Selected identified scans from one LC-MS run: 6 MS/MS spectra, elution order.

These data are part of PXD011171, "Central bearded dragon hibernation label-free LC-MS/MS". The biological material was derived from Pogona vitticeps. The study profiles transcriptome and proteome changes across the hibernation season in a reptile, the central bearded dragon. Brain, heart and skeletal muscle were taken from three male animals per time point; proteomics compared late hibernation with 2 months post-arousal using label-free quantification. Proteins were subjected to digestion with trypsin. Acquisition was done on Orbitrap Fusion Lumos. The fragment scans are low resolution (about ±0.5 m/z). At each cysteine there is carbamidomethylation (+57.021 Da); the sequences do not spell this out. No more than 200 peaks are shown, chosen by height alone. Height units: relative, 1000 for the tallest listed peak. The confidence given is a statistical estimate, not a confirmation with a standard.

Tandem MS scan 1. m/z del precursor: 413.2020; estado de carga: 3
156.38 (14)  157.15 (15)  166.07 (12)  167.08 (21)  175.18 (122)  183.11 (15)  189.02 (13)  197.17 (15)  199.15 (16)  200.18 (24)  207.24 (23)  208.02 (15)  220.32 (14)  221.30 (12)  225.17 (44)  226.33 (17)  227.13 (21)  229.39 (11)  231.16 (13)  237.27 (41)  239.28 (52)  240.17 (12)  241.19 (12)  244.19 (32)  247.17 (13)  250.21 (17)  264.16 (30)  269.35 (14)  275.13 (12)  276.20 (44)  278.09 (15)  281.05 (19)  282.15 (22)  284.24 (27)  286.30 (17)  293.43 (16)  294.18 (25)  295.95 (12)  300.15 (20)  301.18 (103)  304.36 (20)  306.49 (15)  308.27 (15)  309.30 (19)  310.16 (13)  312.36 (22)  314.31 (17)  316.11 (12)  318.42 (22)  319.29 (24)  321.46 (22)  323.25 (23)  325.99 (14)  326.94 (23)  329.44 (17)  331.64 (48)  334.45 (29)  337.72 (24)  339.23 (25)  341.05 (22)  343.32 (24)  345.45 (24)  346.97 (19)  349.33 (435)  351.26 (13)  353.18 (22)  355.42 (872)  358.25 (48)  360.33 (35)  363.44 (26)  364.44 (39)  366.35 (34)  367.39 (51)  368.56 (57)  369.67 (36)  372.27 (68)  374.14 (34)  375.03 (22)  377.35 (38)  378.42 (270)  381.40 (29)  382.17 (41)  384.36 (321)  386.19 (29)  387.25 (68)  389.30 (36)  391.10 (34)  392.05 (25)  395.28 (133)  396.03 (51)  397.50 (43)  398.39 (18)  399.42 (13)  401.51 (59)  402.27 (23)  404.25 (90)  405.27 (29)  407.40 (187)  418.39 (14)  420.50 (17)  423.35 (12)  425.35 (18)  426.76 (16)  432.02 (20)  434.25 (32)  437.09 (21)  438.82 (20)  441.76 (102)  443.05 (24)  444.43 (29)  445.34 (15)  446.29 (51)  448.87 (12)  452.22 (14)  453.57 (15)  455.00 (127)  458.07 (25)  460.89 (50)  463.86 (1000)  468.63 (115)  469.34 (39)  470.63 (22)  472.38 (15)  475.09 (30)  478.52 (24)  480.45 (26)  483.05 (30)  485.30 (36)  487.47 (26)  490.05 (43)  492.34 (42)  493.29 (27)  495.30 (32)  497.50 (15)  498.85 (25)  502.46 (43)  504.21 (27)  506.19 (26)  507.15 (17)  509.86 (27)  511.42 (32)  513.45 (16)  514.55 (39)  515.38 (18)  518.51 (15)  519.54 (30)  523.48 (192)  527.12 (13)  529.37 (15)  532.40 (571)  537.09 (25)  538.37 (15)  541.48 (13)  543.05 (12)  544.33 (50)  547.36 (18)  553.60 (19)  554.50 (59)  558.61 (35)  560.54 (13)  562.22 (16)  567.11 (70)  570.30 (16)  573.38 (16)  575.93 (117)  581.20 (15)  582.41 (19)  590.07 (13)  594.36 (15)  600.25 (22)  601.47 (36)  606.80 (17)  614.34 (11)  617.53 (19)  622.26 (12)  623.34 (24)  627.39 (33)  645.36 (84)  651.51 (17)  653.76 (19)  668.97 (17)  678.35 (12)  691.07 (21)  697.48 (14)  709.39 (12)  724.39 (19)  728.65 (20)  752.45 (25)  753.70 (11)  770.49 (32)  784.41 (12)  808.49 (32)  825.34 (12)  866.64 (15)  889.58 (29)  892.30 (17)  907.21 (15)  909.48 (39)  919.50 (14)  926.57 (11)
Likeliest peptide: SSHTYTRTER, 0.99
Fragment ions: y1 or b2 = 175.18, y8-H2O+++ or b9-H2O+++ = 349.33, y8+++ or b9+++ = 355.42, y9-H2O+++ = 378.42, y9+++ = 384.36, b4-H2O = 395.28, y6-H2O++ = 404.25, precursor-H2O+++ = 407.40, y7-H2O++ = 455.00, y7++ = 463.86, b9-H2O++ or y8-H2O++ = 523.48, y8++ or b9++ = 532.40, y9++ = 575.93, y5-NH3 = 645.36

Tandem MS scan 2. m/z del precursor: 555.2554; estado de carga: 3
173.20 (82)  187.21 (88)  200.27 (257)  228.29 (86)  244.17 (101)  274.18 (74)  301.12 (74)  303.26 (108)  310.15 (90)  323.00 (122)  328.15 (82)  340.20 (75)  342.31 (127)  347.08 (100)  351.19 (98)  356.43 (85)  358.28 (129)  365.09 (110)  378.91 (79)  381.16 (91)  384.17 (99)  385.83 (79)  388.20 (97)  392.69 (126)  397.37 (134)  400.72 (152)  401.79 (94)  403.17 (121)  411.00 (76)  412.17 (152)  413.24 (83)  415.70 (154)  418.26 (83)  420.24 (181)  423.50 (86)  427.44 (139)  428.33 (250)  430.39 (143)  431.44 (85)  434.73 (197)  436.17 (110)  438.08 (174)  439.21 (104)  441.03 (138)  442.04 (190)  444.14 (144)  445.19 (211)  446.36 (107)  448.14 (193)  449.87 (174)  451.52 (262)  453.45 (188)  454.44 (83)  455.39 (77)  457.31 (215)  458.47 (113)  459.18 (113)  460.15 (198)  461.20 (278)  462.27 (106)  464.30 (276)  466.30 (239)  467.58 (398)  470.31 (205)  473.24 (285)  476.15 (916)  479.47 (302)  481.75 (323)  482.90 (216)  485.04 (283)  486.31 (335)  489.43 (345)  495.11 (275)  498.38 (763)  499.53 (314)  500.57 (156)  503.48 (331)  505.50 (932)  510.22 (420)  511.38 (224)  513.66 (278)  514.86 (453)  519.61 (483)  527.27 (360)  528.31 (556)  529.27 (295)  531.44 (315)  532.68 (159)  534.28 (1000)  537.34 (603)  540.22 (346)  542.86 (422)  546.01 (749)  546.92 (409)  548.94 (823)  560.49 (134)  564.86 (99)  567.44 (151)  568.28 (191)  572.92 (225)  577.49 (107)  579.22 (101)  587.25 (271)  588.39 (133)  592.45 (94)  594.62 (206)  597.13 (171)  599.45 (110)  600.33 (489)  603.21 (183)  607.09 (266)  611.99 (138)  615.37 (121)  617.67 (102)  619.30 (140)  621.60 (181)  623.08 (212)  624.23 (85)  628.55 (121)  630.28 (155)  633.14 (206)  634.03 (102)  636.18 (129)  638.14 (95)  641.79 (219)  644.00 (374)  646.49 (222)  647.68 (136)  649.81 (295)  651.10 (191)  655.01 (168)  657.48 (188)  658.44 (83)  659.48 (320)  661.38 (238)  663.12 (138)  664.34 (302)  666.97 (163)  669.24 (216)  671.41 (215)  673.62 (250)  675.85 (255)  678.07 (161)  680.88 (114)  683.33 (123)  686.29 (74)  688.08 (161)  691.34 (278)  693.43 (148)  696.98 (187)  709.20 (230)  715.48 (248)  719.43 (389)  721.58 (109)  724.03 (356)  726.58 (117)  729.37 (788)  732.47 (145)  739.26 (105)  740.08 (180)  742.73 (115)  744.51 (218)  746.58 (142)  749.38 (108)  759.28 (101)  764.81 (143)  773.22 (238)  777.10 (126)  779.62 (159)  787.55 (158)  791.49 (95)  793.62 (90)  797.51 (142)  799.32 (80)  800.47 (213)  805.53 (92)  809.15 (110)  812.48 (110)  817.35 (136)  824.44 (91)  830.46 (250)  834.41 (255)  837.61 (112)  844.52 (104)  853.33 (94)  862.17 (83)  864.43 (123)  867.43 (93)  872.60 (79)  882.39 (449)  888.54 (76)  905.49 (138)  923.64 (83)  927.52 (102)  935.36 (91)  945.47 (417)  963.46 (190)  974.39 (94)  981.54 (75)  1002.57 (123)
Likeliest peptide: LRSAGDETDGQGGKDSA, 0.99
Fragment ions: y3-H2O = 274.18, b3-NH3 = 340.20, y4 = 420.24, b4 = 428.33, b9++ = 473.24, y6 = 534.28, b6 = 600.33, y8 = 719.43, b7 = 729.37, b15++ = 744.51, b8 = 830.46, y9 = 834.41, y10 = 935.36, b9 = 945.47, b10 = 1002.57

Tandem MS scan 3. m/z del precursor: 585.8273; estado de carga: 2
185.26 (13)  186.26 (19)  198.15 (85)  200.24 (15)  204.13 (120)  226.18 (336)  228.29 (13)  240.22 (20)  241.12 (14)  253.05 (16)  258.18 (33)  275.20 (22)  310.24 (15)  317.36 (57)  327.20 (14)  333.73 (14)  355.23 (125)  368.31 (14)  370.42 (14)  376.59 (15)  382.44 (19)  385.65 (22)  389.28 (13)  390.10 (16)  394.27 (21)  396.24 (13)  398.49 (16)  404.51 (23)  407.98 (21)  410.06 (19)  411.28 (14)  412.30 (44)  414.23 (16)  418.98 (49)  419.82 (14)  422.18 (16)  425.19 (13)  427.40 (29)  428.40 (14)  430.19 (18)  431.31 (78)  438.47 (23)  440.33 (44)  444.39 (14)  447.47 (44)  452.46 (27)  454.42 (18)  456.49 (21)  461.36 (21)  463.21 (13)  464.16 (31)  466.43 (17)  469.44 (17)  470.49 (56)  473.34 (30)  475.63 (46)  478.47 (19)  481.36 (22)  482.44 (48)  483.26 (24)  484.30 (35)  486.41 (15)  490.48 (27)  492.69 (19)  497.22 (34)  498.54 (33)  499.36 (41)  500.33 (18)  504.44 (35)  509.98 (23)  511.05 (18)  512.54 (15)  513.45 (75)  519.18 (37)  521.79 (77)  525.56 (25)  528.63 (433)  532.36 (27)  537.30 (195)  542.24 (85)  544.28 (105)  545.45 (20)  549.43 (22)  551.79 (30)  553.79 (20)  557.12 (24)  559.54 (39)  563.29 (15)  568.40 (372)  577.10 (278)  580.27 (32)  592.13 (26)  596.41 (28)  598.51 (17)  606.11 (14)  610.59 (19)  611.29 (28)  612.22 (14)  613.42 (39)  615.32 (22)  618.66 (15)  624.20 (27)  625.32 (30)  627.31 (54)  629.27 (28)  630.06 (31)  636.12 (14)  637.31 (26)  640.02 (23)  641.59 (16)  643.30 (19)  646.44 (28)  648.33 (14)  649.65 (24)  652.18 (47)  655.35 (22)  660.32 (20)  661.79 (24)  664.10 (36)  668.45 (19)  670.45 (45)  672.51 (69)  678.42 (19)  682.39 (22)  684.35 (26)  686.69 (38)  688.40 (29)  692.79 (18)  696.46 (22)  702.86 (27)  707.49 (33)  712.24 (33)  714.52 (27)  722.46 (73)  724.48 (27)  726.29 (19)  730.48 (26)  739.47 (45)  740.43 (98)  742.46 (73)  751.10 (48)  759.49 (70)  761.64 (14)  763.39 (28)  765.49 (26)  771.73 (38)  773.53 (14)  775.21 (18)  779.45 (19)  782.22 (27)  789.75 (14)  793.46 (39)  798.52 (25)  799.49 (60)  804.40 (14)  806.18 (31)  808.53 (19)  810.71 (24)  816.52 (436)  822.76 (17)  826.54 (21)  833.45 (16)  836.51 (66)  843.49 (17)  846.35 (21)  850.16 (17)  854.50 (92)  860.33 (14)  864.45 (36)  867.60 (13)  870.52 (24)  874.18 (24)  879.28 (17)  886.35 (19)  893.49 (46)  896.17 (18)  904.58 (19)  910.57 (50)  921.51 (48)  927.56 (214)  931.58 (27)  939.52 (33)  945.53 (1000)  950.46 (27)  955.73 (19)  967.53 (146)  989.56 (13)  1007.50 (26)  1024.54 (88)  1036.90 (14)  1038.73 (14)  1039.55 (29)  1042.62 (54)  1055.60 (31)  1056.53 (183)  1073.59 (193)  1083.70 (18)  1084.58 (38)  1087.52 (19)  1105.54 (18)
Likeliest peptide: PQEGSKLNLGK, 0.99
Fragment ions: a2 = 198.15, y2 = 204.13, b2 = 226.18, b3 = 355.23, b4-H2O = 394.27, y4 = 431.31, y10++ = 537.30, y5 = 544.28, y5 M+1 = 545.45, precursor-H2O++ = 577.10, b6 = 627.31, y6 = 672.51, b7 = 740.43, y7-NH3 = 742.46, y7 = 759.49, y8-H2O = 798.52, y8-NH3 = 799.49, y8 = 816.52, b8 = 854.50, y9-H2O = 927.56, y9 = 945.53, b9 = 967.53, b10-NH3 = 1007.50, b10 = 1024.54, y10-H2O = 1055.60, y10-NH3 = 1056.53, y10 = 1073.59

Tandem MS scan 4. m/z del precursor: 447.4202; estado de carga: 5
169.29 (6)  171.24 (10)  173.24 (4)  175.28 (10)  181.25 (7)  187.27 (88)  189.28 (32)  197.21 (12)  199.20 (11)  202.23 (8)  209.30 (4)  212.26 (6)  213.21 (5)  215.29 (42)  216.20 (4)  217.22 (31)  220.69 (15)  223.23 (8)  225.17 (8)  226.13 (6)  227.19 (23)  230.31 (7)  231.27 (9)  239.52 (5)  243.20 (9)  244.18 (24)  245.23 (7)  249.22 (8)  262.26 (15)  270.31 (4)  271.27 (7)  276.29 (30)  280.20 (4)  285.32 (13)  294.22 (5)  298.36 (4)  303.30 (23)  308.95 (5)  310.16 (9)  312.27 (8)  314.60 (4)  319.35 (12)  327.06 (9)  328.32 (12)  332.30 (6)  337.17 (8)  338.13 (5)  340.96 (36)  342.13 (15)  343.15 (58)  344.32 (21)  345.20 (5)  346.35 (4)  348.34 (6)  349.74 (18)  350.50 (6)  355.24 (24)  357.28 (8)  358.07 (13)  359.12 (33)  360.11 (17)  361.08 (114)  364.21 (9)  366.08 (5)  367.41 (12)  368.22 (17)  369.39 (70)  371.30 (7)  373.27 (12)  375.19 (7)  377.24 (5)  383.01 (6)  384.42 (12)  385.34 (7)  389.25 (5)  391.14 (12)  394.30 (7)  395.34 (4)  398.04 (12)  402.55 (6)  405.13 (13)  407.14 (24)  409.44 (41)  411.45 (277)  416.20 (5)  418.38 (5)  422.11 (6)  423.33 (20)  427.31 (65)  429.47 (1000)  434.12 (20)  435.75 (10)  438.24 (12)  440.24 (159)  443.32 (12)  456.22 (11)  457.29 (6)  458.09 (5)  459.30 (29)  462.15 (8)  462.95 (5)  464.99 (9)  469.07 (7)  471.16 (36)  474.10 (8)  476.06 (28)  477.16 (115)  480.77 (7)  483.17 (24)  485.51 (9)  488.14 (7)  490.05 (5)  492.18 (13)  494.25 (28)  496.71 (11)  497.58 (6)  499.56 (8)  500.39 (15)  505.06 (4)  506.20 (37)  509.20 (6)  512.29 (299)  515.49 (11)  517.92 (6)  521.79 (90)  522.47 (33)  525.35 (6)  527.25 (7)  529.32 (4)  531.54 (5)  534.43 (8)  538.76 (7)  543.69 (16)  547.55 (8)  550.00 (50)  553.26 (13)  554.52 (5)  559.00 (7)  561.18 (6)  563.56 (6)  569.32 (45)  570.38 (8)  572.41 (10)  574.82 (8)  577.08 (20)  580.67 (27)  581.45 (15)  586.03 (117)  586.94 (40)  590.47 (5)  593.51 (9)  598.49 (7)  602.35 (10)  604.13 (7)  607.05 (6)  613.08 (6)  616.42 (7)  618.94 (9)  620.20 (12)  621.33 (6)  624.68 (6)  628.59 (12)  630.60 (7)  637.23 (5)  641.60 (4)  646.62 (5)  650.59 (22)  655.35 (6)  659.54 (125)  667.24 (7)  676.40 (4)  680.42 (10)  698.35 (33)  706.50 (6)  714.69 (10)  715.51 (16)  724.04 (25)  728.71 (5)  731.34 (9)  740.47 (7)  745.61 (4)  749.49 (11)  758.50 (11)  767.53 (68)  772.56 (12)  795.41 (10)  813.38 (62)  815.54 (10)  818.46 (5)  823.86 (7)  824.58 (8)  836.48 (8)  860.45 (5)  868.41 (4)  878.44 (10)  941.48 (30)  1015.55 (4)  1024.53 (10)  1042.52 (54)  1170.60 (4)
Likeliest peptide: TLEDQLSEFKTKDEEHQR, 0.99
Fragment ions: a2 = 187.27, b2 = 215.29, y2 = 303.30, y3 = 440.24, b4 = 459.30, y12+++ = 512.29, y8++ = 521.79, y9++ = 586.03, y10++ = 659.54, y5 = 698.35, y11++ = 724.04, y12++ = 767.53, y6 = 813.38, y7 = 941.48, y8 = 1042.52

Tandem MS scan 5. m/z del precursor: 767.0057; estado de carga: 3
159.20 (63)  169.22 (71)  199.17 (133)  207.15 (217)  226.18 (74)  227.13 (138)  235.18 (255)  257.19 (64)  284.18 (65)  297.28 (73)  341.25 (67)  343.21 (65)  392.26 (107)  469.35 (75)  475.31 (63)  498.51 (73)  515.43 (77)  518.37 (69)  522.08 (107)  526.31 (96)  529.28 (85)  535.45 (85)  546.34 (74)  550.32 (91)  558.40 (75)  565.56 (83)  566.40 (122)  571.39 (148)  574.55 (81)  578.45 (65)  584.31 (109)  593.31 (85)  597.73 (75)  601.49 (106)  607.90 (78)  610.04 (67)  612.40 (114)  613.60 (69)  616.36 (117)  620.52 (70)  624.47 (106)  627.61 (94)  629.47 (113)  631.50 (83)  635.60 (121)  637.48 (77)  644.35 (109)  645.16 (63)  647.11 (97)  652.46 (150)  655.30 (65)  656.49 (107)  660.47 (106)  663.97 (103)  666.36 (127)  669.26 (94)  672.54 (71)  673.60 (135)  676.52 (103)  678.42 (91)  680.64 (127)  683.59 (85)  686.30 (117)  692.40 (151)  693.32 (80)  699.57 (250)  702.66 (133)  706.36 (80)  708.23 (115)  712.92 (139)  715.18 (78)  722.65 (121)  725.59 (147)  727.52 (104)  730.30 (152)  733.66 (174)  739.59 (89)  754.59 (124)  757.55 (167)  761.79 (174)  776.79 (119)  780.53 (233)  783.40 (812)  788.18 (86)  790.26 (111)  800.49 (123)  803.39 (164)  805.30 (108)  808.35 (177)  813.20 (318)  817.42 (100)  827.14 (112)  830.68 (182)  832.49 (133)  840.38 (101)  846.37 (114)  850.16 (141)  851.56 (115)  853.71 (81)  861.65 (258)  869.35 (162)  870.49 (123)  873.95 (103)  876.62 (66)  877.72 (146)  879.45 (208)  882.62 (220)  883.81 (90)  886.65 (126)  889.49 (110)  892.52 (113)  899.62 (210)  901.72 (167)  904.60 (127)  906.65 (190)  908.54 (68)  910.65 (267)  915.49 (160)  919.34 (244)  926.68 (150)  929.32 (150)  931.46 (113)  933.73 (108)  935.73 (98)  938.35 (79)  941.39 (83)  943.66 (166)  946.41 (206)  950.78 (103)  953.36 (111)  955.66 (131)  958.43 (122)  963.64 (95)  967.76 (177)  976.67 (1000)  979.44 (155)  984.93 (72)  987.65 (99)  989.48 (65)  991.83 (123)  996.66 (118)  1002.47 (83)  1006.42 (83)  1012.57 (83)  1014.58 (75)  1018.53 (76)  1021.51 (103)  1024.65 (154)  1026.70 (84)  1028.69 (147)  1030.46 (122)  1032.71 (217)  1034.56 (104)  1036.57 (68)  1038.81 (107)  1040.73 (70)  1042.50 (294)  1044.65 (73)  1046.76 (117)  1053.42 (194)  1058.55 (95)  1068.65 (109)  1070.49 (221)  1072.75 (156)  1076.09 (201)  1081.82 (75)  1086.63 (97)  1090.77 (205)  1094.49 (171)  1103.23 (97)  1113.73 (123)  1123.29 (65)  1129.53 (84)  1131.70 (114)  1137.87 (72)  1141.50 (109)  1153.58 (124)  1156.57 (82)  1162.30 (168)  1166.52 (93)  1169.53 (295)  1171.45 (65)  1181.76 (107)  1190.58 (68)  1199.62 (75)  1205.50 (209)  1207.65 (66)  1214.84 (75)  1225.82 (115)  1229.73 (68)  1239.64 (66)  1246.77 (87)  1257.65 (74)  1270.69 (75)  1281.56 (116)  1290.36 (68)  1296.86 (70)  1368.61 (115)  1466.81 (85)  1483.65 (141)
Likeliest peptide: SFIPDQKDYYCVPCYESK, 0.99
Fragment ions: a2 = 207.15, b2 = 235.18, y4 = 526.31, b10++ = 629.47, y5 = 686.30, y6 = 783.40, b8 = 931.46, y15++ = 976.67, y8 = 1042.50, b9 = 1094.49, y9 = 1205.50, b10-H2O = 1239.64, b10 = 1257.65, y10 = 1368.61, y11 = 1483.65

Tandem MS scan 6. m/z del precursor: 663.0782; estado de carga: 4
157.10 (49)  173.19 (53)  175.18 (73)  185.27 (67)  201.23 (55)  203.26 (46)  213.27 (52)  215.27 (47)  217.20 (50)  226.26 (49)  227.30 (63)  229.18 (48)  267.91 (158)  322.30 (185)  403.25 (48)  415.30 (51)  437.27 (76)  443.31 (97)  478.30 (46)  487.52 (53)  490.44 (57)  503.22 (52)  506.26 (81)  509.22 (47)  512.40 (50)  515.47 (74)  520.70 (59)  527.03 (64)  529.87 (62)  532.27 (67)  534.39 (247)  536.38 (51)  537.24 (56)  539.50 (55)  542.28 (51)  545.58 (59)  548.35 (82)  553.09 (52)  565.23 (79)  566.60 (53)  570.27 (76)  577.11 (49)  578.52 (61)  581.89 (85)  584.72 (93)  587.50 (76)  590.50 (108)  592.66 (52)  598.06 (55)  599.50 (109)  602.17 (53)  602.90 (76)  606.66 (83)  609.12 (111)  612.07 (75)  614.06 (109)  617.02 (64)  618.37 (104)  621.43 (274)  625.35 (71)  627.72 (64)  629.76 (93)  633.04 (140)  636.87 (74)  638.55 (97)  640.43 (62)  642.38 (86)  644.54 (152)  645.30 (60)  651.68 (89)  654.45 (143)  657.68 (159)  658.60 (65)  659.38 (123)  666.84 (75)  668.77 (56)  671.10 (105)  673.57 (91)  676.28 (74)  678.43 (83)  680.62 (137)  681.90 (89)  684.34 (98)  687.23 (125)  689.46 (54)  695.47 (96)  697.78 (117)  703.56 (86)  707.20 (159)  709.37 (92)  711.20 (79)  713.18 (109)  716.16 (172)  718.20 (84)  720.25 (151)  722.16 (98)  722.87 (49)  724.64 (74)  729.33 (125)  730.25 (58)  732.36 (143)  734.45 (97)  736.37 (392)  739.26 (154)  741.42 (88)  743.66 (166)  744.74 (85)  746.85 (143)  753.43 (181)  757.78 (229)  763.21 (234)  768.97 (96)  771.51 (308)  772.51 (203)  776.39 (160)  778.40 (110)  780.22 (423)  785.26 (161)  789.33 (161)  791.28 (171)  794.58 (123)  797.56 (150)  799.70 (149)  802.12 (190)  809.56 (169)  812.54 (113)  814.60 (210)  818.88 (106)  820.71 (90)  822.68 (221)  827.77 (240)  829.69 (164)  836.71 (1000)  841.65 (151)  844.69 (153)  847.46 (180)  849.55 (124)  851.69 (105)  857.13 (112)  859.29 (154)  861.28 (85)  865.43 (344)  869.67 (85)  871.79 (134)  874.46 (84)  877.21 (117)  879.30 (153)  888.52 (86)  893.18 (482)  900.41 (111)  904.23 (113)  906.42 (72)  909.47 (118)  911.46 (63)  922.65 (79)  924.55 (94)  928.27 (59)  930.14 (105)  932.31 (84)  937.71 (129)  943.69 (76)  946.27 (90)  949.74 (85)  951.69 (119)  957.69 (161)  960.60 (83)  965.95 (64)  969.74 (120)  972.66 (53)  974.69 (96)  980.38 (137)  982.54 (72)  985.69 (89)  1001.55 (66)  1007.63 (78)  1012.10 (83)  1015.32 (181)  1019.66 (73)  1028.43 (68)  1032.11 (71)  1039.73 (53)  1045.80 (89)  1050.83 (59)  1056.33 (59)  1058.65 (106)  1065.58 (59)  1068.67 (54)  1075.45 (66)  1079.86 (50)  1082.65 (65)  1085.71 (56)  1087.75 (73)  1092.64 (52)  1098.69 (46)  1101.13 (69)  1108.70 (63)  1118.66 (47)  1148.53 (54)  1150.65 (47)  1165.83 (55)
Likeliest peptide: GAPSPKVEWYREGTLIEDSPDFR, 0.90
Fragment ions: y1 = 175.18, b3 = 226.26, y2 = 322.30, y3 = 437.27, y4 = 534.39, y5 = 621.43, y11++ = 625.35, y6 = 736.37, b14++ = 780.22, b15++ = 836.71, y7-H2O = 847.46, y14++ = 849.55, y7 = 865.43, b16++ = 893.18, b17++ = 957.69, b18++ = 1015.32, b19++ = 1058.65